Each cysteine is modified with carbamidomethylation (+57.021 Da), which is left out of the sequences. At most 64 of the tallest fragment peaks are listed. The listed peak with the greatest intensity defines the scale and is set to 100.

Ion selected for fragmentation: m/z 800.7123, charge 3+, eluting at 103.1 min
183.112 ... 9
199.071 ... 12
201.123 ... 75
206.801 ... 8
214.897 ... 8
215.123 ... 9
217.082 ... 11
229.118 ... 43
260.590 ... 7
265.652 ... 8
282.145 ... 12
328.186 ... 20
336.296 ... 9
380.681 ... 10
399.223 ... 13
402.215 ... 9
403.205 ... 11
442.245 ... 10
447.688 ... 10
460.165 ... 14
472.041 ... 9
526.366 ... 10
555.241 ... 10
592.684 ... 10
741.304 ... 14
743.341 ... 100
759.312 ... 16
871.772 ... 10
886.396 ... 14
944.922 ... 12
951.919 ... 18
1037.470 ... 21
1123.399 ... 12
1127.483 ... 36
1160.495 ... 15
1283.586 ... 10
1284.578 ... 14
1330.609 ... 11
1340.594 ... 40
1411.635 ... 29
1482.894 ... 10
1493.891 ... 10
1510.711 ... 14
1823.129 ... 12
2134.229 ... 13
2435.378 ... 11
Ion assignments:
201.123  a2
229.118  b2
328.186  b3
399.223  b4
403.205  y3
743.341  y6
886.396  y16^2+
951.919  y17^2+
Top candidate: DLVAVMSAVRDGQEADPQDNNR, probability 0.90
Precursor error: +0.6 ppm | Share of listed intensity explained: 37% | Backbone bonds with an ion: 7 of 21 | Source protein: Leukotriene A(4) hydrolase (LTA4H, A0A671UCF5) | Organism: Sparus aurata | Stretches of unproven order: D1-L2, S7-D16, P17-D19, N20-R22

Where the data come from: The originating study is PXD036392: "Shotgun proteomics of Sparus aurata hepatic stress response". Organism of origin: Sparus aurata. Liver proteins extracted in urea/thiourea/CHAPS, cleaned up, SP3 digestion with Trypsin/LysC; 500 ng peptides on nanoLC (50 cm C18 EASY-Spray) coupled to Q Exactive, positive-mode DDA top-10 HCD, label-free. Recorded for this sample: material: liver; trial: overcrowding; time: 54 days. enzyme=trypsin. Mass spectrometer used: Q Exactive.